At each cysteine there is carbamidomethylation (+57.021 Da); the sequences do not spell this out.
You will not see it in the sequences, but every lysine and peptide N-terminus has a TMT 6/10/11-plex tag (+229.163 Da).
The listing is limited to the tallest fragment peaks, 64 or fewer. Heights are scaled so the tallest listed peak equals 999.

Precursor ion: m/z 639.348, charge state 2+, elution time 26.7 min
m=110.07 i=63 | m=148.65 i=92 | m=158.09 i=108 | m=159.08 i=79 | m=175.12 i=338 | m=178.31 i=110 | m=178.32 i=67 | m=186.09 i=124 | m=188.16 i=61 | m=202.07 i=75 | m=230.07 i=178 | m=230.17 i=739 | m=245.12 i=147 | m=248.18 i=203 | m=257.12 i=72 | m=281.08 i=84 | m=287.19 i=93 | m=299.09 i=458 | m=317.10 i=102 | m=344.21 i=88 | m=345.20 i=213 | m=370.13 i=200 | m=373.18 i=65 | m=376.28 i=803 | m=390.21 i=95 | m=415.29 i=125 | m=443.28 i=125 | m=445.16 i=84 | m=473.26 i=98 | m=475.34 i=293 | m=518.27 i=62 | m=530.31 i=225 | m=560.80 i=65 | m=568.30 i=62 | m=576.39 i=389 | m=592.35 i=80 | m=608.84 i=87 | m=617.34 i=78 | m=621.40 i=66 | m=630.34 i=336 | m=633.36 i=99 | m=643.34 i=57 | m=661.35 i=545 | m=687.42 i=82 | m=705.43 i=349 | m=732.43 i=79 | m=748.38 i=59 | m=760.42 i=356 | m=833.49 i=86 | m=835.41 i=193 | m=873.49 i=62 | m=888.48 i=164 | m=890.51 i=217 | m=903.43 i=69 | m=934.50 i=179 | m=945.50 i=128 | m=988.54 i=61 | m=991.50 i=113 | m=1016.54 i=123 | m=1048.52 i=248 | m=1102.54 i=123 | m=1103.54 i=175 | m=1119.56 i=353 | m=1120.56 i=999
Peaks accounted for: [(175.12, "y1 +R"), (390.21, "y4 +GAS"), (518.27, "y5 +Q"), (617.34, "y6 +V"), (748.38, "y7 +M"), (835.41, "y8 +S"), (991.50, "y10 +GV"), (287.19, "b1 +G"), (344.21, "b2 +G"), (443.28, "b3 +V"), (530.31, "b4 +S"), (661.35, "b5 +M"), (760.42, "b6 +V"), (888.48, "b7 +Q"), (945.50, "b8 +G"), (1016.54, "b9 +A"), (158.09, "y1-NH3"), (245.12, "y2-NH3"), (373.18, "y4-NH3"), (643.34, "b5-H2O"), (415.29, "a3"), (633.36, "a5"), (732.43, "a6"), (988.54, "a9"), (630.34, "p-H2O^2"), (257.12, "internal QGA"), (230.17, "whole tag")]
Top candidate: GGVSMVQGASR (0.99)
Chemical formula: C49[13C]4H93N16[15N]O17S | Intensity explained: 40% | Cleavages seen: 10 of 10 | Measured neutral mass: 1276.681 Da | Residues the ladder does not order: none

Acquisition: Taxon: Arabidopsis thaliana. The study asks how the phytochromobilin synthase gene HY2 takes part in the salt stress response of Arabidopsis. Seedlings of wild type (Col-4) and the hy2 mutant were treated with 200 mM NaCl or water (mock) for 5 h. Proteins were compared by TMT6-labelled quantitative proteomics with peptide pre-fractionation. Recorded for this sample: strain: Col-4; material: seedlings; genotype: wild type; medium: half-strength Murashige and Skoog, 1% sucrose, agar; fraction: 5. Digestion was done with trypsin. The peptide ions were fragmented by HCD; the mass spectrometer was Orbitrap Fusion Lumos.